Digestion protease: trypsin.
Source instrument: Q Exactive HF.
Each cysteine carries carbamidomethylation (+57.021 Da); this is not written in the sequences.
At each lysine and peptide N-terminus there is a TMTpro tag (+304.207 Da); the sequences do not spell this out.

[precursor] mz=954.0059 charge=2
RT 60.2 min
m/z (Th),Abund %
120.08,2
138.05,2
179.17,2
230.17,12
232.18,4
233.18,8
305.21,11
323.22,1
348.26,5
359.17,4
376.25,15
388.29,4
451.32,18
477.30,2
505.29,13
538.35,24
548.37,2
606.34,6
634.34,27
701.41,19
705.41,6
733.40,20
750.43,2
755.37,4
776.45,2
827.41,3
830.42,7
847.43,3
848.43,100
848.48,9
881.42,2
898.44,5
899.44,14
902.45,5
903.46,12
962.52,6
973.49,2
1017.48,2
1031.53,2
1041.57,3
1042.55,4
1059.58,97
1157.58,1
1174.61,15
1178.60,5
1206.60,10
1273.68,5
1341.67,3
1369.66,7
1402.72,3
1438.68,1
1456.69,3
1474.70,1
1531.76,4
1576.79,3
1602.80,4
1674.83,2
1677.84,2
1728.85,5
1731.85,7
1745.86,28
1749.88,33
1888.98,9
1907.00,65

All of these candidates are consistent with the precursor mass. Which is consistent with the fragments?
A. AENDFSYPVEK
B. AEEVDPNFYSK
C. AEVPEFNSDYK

The answer is AEEVDPNFYSK, option B. Series b and y, matched ions: 7 for A, 18 for B and 9 for C.

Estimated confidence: very strong
Explained peaks:
| m/z | ion |
|---|---|
| 451.32 | y1+ |
| 538.35 | y2+ |
| 701.41 | y3+ |
| 848.48 | y4+ |
| 962.52 | y5+ |
| 1059.58 | y6+ |
| 1174.61 | y7+ |
| 1273.68 | y8+ |
| 1402.72 | y9+ |
| 1531.76 | y10+ |
| 376.25 | b1+ |
| 505.29 | b2+ |
| 634.34 | b3+ |
| 733.40 | b4+ |
| 848.43 | b5+ |
| 1206.60 | b8+ |
| 1369.66 | b9+ |
| 1456.69 | b10+ |
| 1041.57 | y6-H2O+ |
| 1042.55 | y6-NH3+ |
| 1157.58 | y7-NH3+ |
| 830.42 | b5-H2O+ |
| 1438.68 | b10-H2O+ |
| 348.26 | a1+ |
| 477.30 | a2+ |
| 606.34 | a3+ |
| 705.41 | a4+ |
| 1178.60 | a8+ |
| 1341.67 | a9+ |
| 1907.00 | precursor+ |
| 359.17 | int. PNF |
| 120.08 | immonium F |
| 305.21 | cleaved tag |